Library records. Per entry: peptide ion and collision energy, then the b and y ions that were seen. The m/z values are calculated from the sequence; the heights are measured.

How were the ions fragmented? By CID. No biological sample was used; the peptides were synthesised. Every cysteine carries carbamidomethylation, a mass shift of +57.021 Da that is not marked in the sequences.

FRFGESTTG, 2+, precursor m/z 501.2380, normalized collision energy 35
- 177.087=32 (y2)
- 278.135=5 (y3)
- 304.177=30 (b2)
- 365.167=11 (y4)
- 413.198=4 (b7^2+)
- 427.704=7 (y8^2+)
- 451.245=4 (b3)
- 463.722=100 (b8^2+)
- 494.209=2 (y5)
- 508.267=4 (b4)
- 551.231=2 (y6)
- 637.309=38 (b5)
- 698.299=38 (y7)
- 724.341=16 (b6)
- 825.389=73 (b7)

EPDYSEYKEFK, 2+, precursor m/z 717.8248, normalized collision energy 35
- 294.181=59 (y2)
- 342.130=3 (b3)
- 422.216=2 (y6^2+)
- 423.224=9 (y3)
- 465.732=1 (y7^2+)
- 505.193=6 (b4)
- 547.264=73 (y8^2+)
- 551.319=10 (y4)
- 571.238=7 (b9^2+)
- 592.225=2 (b5)
- 604.777=49 (y9^2+)
- 644.772=4 (b10^2+)
- 653.304=100 (y10^2+)
- 843.425=10 (y6)
- 930.457=28 (y7)
- 1012.426=4 (b8)
- 1093.520=17 (y8)
- 1141.468=20 (b9)
- 1208.547=4 (y9)
- 1288.537=6 (b10)

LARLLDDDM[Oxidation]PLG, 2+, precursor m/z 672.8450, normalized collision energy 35
- 286.176=30 (y3)
- 341.230=4 (b3)
- 341.716=3 (b6^2+)
- 399.229=2 (b7^2+)
- 433.212=3 (y4)
- 454.314=8 (b4)
- 456.743=2 (b8^2+)
- 530.261=14 (b9^2+)
- 548.238=4 (y5)
- 567.398=21 (b5)
- 578.787=45 (b10^2+)
- 580.784=2 (y10^2+)
- 616.303=2 (y11^2+)
- 635.329=100 (b11^2+)
- 663.265=15 (y6)
- 682.425=9 (b6)
- 778.292=11 (y7)
- 797.452=5 (b7)
- 891.376=7 (y8)
- 912.479=11 (b8)
- 1004.461=5 (y9)
- 1059.514=87 (b9)
- 1156.567=4 (b10)

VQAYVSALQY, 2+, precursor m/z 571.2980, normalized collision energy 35
- 182.081=18 (y1)
- 228.134=3 (b2)
- 299.171=4 (b3)
- 310.140=20 (y2)
- 423.224=18 (y3)
- 462.235=13 (b4)
- 494.261=23 (y4)
- 561.303=100 (b5)
- 581.293=55 (y5)
- 648.335=21 (b6)
- 680.361=12 (y6)
- 719.372=28 (b7)
- 832.456=23 (b8)
- 843.425=6 (y7)
- 914.462=3 (y8)
- 960.515=47 (b9)

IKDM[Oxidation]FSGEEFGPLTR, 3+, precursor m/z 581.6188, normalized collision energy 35
- 175.119=2 (y1)
- 242.186=2 (b2)
- 243.655=19 (y4^2+)
- 272.166=8 (y5^2+)
- 276.167=8 (y2)
- 345.700=15 (y6^2+)
- 389.251=8 (y3)
- 410.222=4 (y7^2+)
- 462.710=7 (b8^2+)
- 474.743=1 (y8^2+)
- 486.303=80 (y4)
- 503.254=3 (y9^2+)
- 504.249=5 (b4)
- 527.232=47 (b9^2+)
- 543.325=100 (y5)
- 546.770=5 (y10^2+)
- 600.766=19 (b10^2+)
- 620.304=19 (y11^2+)
- 629.276=49 (b11^2+)
- 651.317=5 (b5)
- 690.393=50 (y6)
- 734.345=5 (b13^2+)
- 738.349=7 (b6)
- 751.335=6 (y13^2+)
- 784.869=4 (b14^2+)
- 795.371=4 (b7)
- 815.383=3 (y14^2+)
- 819.436=10 (y7)
- 924.413=11 (b8)
- 1053.456=17 (b9)
- 1200.524=3 (b10)
- 1257.546=4 (b11)

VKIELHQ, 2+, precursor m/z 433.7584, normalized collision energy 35
- 147.076=8 (y1)
- 228.171=25 (b2)
- 284.135=7 (y2)
- 341.255=7 (b3)
- 360.724=2 (b6^2+)
- 384.224=32 (y6^2+)
- 397.219=13 (y3)
- 470.297=4 (b4)
- 526.262=14 (y4)
- 583.381=4 (b5)
- 639.346=100 (y5)
- 720.440=21 (b6)
- 767.441=2 (y6)

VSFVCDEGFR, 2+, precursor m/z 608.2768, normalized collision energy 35
- 187.108=2 (b2)
- 322.187=3 (y2)
- 334.176=12 (b3)
- 379.209=10 (y3)
- 392.158=4 (y6^2+)
- 433.245=12 (b4)
- 441.692=5 (y7^2+)
- 508.251=11 (y4)
- 515.227=82 (y8^2+)
- 558.743=15 (y9^2+)
- 593.275=4 (b5)
- 623.278=20 (y5)
- 708.302=5 (b6)
- 783.309=100 (y6)
- 837.345=4 (b7)
- 882.377=42 (y7)
- 894.366=2 (b8)
- 1029.446=22 (y8)
- 1041.435=3 (b9)
- 1116.478=7 (y9)

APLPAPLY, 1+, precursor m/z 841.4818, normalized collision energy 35
- 282.181=2 (b3)
- 295.165=2 (y2)
- 379.234=12 (b4)
- 392.218=54 (y3)
- 450.271=24 (b5)
- 463.255=5 (y4)
- 547.324=1 (b6)
- 560.308=100 (y5)
- 660.408=21 (b7)
- 673.392=14 (y6)
- 770.445=3 (y7)

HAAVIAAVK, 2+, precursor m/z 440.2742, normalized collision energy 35
- 147.113=12 (y1)
- 209.103=62 (b2)
- 246.181=9 (y2)
- 280.140=7 (b3)
- 282.169=5 (b6^2+)
- 317.218=9 (y3)
- 367.221=1 (b8^2+)
- 379.209=9 (b4)
- 388.255=5 (y4)
- 492.293=6 (b5)
- 501.340=11 (y5)
- 563.330=13 (b6)
- 600.408=21 (y6)
- 634.367=36 (b7)
- 671.445=100 (y7)
- 733.436=24 (b8)
- 742.482=46 (y8)

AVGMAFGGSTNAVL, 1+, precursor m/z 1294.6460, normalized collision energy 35
- 577.280=1 (b6)
- 634.302=1 (b7)
- 661.352=4 (y7)
- 691.323=5 (b8)
- 718.373=5 (y8)
- 778.355=5 (b9)
- 865.441=12 (y9)
- 879.403=3 (b10)
- 936.479=7 (y10)
- 993.446=20 (b11)
- 1064.483=53 (b12)
- 1067.519=1 (y11)
- 1124.541=17 (y12)
- 1163.551=100 (b13)
- 1223.609=2 (y13)

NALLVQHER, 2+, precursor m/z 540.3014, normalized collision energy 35
- 175.119=11 (y1)
- 186.087=7 (b2)
- 299.171=57 (b3)
- 304.162=28 (y2)
- 334.677=2 (y5^2+)
- 391.219=11 (y6^2+)
- 412.255=26 (b4)
- 441.220=26 (y3)
- 447.761=70 (y7^2+)
- 453.246=7 (b8^2+)
- 483.280=24 (y8^2+)
- 511.324=15 (b5)
- 569.279=57 (y4)
- 639.382=4 (b6)
- 668.347=100 (y5)
- 776.441=15 (b7)
- 781.432=83 (y6)
- 894.516=28 (y7)
- 905.484=13 (b8)